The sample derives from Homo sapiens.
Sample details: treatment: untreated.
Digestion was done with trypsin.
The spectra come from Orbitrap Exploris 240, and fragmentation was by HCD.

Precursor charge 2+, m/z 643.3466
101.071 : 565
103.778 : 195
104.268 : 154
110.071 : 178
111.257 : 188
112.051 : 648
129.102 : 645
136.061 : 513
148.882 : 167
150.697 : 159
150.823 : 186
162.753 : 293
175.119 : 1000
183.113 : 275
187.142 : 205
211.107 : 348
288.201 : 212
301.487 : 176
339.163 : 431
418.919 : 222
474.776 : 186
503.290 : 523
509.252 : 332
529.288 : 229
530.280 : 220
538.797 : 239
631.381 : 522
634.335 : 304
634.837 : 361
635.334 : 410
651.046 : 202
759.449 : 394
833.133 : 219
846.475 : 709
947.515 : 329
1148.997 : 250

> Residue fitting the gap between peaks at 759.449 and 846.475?
Observed difference: 87.026. Matching residue: serine (S). Residue mass: 87.032.

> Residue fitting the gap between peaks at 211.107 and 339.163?
The difference is 128.056, which corresponds to glutamine (Q), residue mass 128.059.

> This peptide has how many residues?
11 amino acid residues.

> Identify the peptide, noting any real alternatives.
* (pyro)-QVQTSQKNTLR (99%)

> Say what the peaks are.
101.071	imm. Q
175.119	y(1)
183.113	a(2)
211.107	b(2)
288.201	y(2)
339.163	b(3)
503.290	y(4)
529.288	y(9)-H2O^2
631.381	y(5)
634.335	precursor-H2O^2
634.837	precursor-NH3^2
635.334	precursor-NH3^2 iso1
759.449	y(6)
846.475	y(7)
947.515	y(8)

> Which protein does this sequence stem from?
Desmoplakin (DSP, P15924), residues 2452 to 2462.

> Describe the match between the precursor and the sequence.
Calc. m/z 643.3466, error 0.0 ppm.

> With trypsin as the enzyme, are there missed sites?
1 left uncut: after K7.